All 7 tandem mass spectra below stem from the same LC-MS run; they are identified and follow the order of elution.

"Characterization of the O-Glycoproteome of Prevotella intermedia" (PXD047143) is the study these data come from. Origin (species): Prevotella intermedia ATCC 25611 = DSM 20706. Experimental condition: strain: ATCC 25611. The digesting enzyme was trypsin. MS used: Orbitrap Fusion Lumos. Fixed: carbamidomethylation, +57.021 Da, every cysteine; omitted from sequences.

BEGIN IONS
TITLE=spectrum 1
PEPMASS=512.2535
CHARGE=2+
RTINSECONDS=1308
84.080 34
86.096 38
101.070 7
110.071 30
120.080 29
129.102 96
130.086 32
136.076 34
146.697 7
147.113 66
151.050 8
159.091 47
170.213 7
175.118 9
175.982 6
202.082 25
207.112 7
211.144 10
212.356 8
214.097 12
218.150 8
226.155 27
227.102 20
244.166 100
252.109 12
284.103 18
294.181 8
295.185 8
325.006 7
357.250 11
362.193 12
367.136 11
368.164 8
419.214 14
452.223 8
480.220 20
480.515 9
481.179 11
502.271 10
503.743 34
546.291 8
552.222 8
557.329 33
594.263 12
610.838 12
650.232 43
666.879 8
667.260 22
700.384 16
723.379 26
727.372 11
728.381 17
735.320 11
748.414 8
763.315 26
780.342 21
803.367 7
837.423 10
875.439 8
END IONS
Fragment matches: 147.113 [y1 +K] | 244.166 [y2 +P] | 357.250 [y3 +I] | 723.379 [y6 +HND] | 362.193 [y6++] | 837.423 [y7 +N] | 419.214 [y7++] | 667.260 [b5] | 780.342 [b6 +I] | 129.102 [y1-H2O] | 130.086 [y1-NH3] | 226.155 [y2-H2O] | 284.103 [b2-NH3] | 650.232 [b5-NH3] | 763.315 [b6-NH3] | 503.743 [prec-NH3++] | 211.144 [IP internal] | 252.109 [NH internal] | 367.136 [HND internal] | 480.220 [HNDI internal] | 481.179 [NHND internal] | 84.080 [K-NH3 immonium] | 86.096 [L/I immonium] | 110.071 [H immonium] | 159.091 [W immonium]
Peptide: WNHNDIPK
Conf.: 99%
Monoisotopic mass: 1022.4934 Da
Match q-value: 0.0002

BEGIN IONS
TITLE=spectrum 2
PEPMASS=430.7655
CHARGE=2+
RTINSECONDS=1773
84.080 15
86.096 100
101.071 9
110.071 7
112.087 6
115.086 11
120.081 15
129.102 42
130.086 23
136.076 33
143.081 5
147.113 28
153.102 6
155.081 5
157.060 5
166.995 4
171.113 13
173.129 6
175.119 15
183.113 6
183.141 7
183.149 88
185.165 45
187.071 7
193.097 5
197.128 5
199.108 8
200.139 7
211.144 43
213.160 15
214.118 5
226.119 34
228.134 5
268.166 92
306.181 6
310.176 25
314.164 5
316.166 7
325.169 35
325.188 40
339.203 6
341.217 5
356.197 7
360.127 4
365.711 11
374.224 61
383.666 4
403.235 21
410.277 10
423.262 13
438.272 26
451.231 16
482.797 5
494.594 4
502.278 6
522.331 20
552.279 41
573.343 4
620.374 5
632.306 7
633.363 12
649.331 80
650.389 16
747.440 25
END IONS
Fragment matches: 147.113 [y1 +K] | 310.176 [y2 +Y] | 423.262 [y3 +I] | 522.331 [y4 +V] | 650.389 [y5 +Q] | 747.440 [y6 +P] | 374.224 [y6++] | 211.144 [b2 +LP] | 339.203 [b3 +Q] | 438.272 [b4 +V] | 129.102 [y1-H2O] | 130.086 [y1-NH3] | 633.363 [y5-NH3] | 365.711 [y6-NH3++] | 183.149 [a2] | 410.277 [a4] | 185.165 [VI-CO internal] | 200.139 [QV-CO internal] | 213.160 [VI internal] | 226.119 [PQ internal] | 228.134 [QV internal] | 325.188 [PQV internal] | 341.217 [QVI internal] | 84.080 [K-NH3 immonium] | 86.096 [L/I immonium] | 101.071 [Q immonium] | 136.076 [Y immonium]
Peptide: LPQVIYK
Conf.: 99%
Monoisotopic mass: 859.5167 Da
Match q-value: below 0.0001

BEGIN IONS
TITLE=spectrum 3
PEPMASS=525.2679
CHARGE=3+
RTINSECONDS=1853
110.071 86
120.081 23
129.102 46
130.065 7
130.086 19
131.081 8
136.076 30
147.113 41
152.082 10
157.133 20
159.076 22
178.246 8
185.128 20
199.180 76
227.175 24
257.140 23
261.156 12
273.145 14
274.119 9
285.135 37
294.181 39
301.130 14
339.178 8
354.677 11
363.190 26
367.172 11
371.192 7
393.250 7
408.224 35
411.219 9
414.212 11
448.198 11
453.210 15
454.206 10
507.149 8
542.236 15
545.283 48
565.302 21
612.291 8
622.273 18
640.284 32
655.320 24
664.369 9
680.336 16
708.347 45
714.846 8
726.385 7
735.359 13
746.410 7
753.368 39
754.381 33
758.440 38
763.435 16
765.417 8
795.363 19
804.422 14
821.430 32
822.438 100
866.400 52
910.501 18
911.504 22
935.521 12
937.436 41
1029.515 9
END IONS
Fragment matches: 147.113 [y1 +K] | 261.156 [y2 +N] | 131.081 [y2++] | 408.224 [y3 +F] | 545.283 [y4 +H] | 273.145 [y4++] | 708.347 [y5 +Y] | 354.677 [y5++] | 821.430 [y6 +L] | 411.219 [y6++] | 159.076 [b2 +TG] | 367.172 [b4 +AH] | 454.206 [b5 +S] | 640.284 [b6 +W] | 753.368 [b7 +I] | 1029.515 [b9 +LY] | 129.102 [y1-H2O] | 130.086 [y1-NH3] | 622.273 [b6-H2O] | 735.359 [b7-H2O] | 339.178 [a4] | 612.291 [a6] | 414.212 [LYH internal] | 448.198 [YHF internal] | 110.071 [H immonium] | 120.081 [F immonium] | 136.076 [Y immonium]
Peptide: TGAHSWILYHFNK
Conf.: 99%
Monoisotopic mass: 1572.7837 Da
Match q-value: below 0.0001
Likely interfering peptide: HFQELVFK (2+, m/z 524.28): 285.135 [b2] | 294.181 [y2] | 393.250 [y3] | 542.236 [b4] | 655.320 [b5] | 763.435 [y6] | 910.501 [y7]

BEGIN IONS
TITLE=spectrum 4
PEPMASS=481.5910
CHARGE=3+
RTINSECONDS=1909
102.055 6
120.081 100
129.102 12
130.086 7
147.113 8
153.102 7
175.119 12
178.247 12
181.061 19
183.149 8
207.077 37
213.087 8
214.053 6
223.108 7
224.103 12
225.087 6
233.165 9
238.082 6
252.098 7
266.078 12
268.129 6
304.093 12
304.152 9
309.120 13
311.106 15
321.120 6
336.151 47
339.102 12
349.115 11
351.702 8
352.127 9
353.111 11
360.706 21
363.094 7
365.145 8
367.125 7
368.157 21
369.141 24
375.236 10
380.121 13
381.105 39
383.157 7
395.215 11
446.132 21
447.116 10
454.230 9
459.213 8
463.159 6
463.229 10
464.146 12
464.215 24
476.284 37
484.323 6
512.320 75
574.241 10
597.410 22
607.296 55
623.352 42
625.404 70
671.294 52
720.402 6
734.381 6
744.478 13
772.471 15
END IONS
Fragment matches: 175.119 [y1 +R] | 459.213 [y3 +M[Oxidation]H] | 574.241 [y4 +D] | 671.294 [y5 +P] | 336.151 [y5++] | 512.320 [b4] | 625.404 [b5 +I] | 772.471 [b6 +F] | 395.215 [y3-CH4SO] | 607.296 [y5-CH4SO] | 304.152 [y5-CH4SO++] | 484.323 [a4] | 597.410 [a5] | 744.478 [a6] | 102.055 [E immonium] | 120.081 [F immonium]
Peptide: RLLEIFPDM[Oxidation]HR
Conf.: 99%
Monoisotopic mass: 1441.7500 Da
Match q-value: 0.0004

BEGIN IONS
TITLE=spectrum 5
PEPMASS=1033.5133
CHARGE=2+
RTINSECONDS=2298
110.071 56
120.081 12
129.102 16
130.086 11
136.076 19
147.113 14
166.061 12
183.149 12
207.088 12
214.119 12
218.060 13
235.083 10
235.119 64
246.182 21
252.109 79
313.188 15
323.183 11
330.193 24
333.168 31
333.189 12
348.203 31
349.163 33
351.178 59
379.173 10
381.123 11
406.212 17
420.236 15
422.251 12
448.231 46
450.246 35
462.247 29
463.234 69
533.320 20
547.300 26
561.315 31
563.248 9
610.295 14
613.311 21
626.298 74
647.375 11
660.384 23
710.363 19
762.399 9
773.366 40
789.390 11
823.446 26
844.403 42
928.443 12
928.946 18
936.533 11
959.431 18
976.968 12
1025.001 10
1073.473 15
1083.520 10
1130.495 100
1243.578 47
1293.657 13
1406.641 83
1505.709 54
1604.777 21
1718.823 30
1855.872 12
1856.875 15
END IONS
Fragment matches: 147.113 [y1 +K] | 246.182 [y2 +V] | 406.212 [y3 +C] | 463.234 [y4 +G] | 626.298 [y5 +Y] | 773.366 [y6 +F] | 844.403 [y7 +A] | 959.431 [y8 +D] | 1073.473 [y9 +N] | 1130.495 [y10 +G] | 1243.578 [y11 +I] | 1406.641 [y12 +Y] | 1505.709 [y13 +V] | 1604.777 [y14 +V] | 1718.823 [y15 +N] | 1855.872 [y16 +H] | 928.443 [y16++] | 976.968 [y17++ +P] | 348.203 [b3 +IPH] | 462.247 [b4 +N] | 561.315 [b5 +V] | 660.384 [b6 +V] | 823.446 [b7 +Y] | 936.533 [b8 +I] | 1293.657 [b12] | 129.102 [y1-H2O] | 130.086 [y1-NH3] | 330.193 [b3-H2O] | 183.149 [a2] | 533.320 [a5] | 1025.001 [prec-NH3++] | 214.119 [NV internal] | 218.060 [GC internal] | 235.119 [PH internal] | 252.109 [HN internal] | 313.188 [NVV internal] | 349.163 [PHN internal] | 351.178 [HNV internal] | 381.123 [YGC internal] | 448.231 [PHNV internal] | 450.246 [HNVV internal] | 547.300 [PHNVV internal] | 710.363 [PHNVVY internal] | 110.071 [H immonium] | 120.081 [F immonium] | 136.076 [Y immonium] | 928.946 [y16++ iso1] | 1856.875 [y16 iso1]
Peptide: IPHNVVYIGNDAFYGCVK
Conf.: 99%
Monoisotopic mass: 2065.0091 Da
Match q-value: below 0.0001

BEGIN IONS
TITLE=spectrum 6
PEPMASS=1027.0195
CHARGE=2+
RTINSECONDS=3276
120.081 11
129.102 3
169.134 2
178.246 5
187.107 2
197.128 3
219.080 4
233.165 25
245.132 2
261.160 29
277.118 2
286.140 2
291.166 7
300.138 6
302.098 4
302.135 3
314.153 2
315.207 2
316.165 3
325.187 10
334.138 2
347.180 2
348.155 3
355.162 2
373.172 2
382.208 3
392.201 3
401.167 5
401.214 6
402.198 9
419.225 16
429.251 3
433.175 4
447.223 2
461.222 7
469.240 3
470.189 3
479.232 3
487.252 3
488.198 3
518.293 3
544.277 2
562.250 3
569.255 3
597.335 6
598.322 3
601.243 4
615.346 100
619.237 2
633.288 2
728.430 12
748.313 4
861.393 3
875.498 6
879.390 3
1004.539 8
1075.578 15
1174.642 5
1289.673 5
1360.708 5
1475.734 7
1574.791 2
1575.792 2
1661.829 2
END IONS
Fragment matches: 291.166 [y3 +GSK] | 419.225 [y4 +Q] | 518.293 [y5 +V] | 615.346 [y6 +P] | 728.430 [y7 +I] | 875.498 [y8 +F] | 1004.539 [y9 +E] | 1075.578 [y10 +A] | 1174.642 [y11 +V] | 1289.673 [y12 +D] | 1360.708 [y13 +A] | 1475.734 [y14 +D] | 1574.791 [y15 +V] | 1661.829 [y16 +S] | 261.160 [b2 +FL] | 392.201 [b3 +M] | 479.232 [b4 +S] | 879.390 [b8] | 129.102 [y1-H2O] | 401.214 [y4-H2O] | 402.198 [y4-NH3] | 597.335 [y6-H2O] | 598.322 [y6-NH3] | 461.222 [b4-H2O] | 233.165 [a2] | 169.134 [PV-CO internal] | 187.107 [SV internal] | 197.128 [PV internal] | 219.080 [MS internal] | 245.132 [LM internal] | 277.118 [EF internal] | 286.140 [VDA internal] | 302.098 [DAD internal] | 302.135 [SVD internal] | 325.187 [PVQ internal] | 348.155 [AEF internal] | 373.172 [SVDA internal] | 382.208 [PVQG internal] | 401.167 [VDAD internal] | 433.175 [MSVD internal] | 447.223 [VAEF internal] | 469.240 [PVQGS internal] | 487.252 [EFIP internal] | 120.081 [F immonium] | 1575.792 [y15 iso1]
Peptide: FLMSVDADVAEFIPVQGSK
Conf.: 99%
Monoisotopic mass: 2052.0238 Da
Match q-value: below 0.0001

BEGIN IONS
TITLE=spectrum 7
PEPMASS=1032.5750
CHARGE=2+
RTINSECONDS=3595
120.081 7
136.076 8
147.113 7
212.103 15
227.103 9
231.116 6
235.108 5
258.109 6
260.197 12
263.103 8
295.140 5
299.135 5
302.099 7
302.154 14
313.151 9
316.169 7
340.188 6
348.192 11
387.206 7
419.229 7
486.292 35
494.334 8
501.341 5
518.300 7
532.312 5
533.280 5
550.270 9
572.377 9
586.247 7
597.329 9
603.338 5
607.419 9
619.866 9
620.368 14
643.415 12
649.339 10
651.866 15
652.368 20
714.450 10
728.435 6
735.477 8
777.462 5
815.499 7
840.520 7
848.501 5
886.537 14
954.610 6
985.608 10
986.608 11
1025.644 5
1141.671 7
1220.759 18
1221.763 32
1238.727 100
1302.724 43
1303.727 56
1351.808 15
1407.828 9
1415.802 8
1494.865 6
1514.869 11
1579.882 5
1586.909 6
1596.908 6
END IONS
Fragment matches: 777.462 [y7] | 848.501 [y8 +A] | 603.338 [y11++ +PM[Oxidation]I] | 1302.724 [y12 +P] | 651.866 [y12++] | 1415.802 [y13 +L] | 231.116 [b2 +VM] | 302.154 [b3 +A] | 649.339 [b6 +LAY] | 1141.671 [y11-CH4SO] | 1238.727 [y12-CH4SO] | 619.866 [y12-CH4SO++] | 1351.808 [y13-CH4SO] | 1514.869 [y14-CH4SO] | 136.076 [Y immonium] | 652.368 [y12++ iso1] | 1303.727 [y12 iso1]
Peptide: VMALAYLPPM[Oxidation]IAGVVLAYR
Conf.: 90%
Monoisotopic mass: 2063.1312 Da
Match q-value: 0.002